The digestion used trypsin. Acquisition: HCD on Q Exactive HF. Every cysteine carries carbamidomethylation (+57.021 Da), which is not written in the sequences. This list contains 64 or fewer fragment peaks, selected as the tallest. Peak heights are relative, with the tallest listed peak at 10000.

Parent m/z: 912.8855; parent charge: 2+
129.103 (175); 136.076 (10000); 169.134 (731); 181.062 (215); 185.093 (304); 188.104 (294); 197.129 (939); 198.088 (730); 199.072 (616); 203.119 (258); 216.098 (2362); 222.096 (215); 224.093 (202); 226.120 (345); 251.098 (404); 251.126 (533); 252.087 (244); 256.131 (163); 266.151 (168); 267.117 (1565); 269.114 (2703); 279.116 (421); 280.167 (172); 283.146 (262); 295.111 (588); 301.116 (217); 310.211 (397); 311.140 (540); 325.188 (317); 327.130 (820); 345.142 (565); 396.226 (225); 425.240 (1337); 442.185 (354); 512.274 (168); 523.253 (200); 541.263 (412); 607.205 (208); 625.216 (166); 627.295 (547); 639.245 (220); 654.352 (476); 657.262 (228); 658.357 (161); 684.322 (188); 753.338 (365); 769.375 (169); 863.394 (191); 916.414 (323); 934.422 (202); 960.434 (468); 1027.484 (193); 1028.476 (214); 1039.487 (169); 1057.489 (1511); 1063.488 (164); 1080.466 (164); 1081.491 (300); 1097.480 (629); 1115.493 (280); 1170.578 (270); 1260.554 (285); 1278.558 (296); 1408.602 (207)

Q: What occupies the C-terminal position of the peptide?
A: Serine, written S.

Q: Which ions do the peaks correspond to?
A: {"269.114": "y2 +YS", "216.098": "b2 +NT", "345.142": "b3 +E", "541.263": "b5 +PV", "654.352": "b6 +L", "769.375": "b7 +D", "1115.493": "b11", "1278.558": "b12 +Y", "198.088": "b2-H2O", "199.072": "b2-NH3", "327.130": "b3-H2O", "523.253": "b5-H2O", "1097.480": "b11-H2O", "1408.602": "b13-NH3", "188.104": "a2", "169.134": "PV-CO internal", "197.129": "PV internal", "267.117": "MY-CO internal", "279.116": "FM internal", "283.146": "YF-CO internal", "295.111": "MY internal", "310.211": "PVL internal", "311.140": "YF internal", "425.240": "PVLD internal", "512.274": "PVLDS internal", "136.076": "immonium Y"}

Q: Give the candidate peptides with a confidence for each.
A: NTEPVLDSDGSYFMYS
Confidence: 99%
Could also be: none

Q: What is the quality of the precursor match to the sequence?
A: Theoretical m/z 912.8853; mass error +0.2 ppm.